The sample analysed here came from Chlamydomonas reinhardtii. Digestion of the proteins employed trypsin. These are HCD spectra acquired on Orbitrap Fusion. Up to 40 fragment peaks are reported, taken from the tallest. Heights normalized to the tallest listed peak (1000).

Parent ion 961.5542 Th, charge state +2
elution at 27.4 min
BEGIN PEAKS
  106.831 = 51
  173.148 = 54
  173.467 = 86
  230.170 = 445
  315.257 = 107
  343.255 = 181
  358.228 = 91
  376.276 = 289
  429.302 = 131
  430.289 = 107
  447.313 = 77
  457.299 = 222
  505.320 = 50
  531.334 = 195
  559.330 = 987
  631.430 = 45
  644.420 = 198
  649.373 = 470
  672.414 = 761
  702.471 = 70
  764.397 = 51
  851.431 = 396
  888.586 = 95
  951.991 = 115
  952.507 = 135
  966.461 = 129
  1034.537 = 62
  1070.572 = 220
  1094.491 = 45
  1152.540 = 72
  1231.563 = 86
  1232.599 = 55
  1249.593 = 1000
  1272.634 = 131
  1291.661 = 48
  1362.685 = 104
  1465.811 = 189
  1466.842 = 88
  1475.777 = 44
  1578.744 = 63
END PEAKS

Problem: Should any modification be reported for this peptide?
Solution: Yes: a TMT 6/10/11-plex tag on the N-terminus and a TMT 6/10/11-plex tag on K15.

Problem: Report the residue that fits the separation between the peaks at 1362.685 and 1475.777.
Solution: The match is leucine or isoleucine (L/I): gap 113.092, residue mass 113.084.

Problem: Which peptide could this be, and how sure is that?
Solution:
#1 (+229.16)-AGVPTTYDSVAALAK(+229.16) (confidence 99%)

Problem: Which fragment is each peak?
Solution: intact tag at 230.170, b2 at 358.228, y1 at 376.276, a3 at 429.302, y2-NH3 at 430.289, y2 at 447.313, b3 at 457.299, y4 at 631.430, y5 at 702.471, y7 at 888.586, b8 at 1034.537, b11 at 1291.661, b12 at 1362.685, y12 at 1465.811, b13 at 1475.777

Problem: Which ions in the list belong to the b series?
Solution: b2, b3, b8, b11, b12 and b13.

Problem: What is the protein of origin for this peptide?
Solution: SAP domain-containing protein (CHLRE_15g635650v5, A0A0M5MUP5), residues 805 to 819.

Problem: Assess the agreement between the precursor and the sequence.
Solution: Calculation gives m/z 961.5536, hence an error of +0.6 ppm.

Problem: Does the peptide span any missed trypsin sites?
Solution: None present.